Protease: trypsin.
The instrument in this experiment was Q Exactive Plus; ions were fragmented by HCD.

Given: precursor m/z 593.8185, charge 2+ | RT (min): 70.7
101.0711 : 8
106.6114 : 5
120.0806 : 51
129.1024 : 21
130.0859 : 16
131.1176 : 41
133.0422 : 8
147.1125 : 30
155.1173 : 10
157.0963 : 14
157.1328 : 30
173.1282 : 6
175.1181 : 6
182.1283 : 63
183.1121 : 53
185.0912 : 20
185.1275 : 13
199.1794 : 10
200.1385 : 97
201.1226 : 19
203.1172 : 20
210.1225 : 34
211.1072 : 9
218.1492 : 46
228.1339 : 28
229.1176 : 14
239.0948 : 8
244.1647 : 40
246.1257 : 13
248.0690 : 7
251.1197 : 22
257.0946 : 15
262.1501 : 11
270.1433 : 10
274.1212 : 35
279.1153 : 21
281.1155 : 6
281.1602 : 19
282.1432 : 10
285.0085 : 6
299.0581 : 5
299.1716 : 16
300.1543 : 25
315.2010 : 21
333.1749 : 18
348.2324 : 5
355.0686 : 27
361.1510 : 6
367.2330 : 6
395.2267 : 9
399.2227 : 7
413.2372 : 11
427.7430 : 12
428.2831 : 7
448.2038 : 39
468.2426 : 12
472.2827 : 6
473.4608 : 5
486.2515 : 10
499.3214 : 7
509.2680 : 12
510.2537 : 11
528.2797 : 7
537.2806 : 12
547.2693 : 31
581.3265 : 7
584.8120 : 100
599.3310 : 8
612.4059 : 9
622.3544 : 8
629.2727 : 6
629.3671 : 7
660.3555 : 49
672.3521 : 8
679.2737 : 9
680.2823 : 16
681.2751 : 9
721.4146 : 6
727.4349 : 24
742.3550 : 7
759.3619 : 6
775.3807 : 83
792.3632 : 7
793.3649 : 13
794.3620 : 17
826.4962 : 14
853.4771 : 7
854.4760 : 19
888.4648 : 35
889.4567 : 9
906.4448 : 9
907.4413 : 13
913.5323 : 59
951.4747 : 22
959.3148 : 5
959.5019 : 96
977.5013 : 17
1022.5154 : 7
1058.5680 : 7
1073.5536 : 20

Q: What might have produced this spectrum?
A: QVALDLVDDAK (prob. 0.99)

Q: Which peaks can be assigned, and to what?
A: 101.0711 a1, 129.1024 y1-H2O, 130.0859 y1-NH3, 147.1125 y1, 157.1328 internal AL-CO, 185.1275 internal AL, 200.1385 a2, 201.1226 y2-NH3, 210.1225 b2-H2O, 211.1072 b2-NH3, 218.1492 y2, 228.1339 b2, 229.1176 internal LD, 281.1602 b3-H2O, 282.1432 b3-NH3, 299.1716 b3, 300.1543 internal ALD, 333.1749 y3, 395.2267 b4-NH3, 399.2227 internal VALD, 413.2372 internal ALDL, 448.2038 y4, 509.2680 b5-H2O, 510.2537 b5-NH3, 547.2693 y5, 584.8120 prec-H2O++, 622.3544 b6-H2O, 660.3555 y6, 775.3807 y7, 888.4648 y8, 951.4747 b9-H2O, 959.5019 y9, 1022.5154 b10-H2O, 1058.5680 y10

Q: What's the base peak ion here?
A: For m/z 584.8120, the assignment is prec-H2O++: the whole peptide after loss of water.

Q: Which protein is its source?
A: peroxidase (AXG93_1847s1510, A0A176VIS0), residues 237 to 247.

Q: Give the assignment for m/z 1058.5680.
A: m/z 1058.5680 is assigned as y10, that is, the last 10 residues (VALDLVDDAK), charge 1+.

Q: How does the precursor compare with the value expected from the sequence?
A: Referenced to the computed m/z of 593.8193, the error is -1.4 ppm.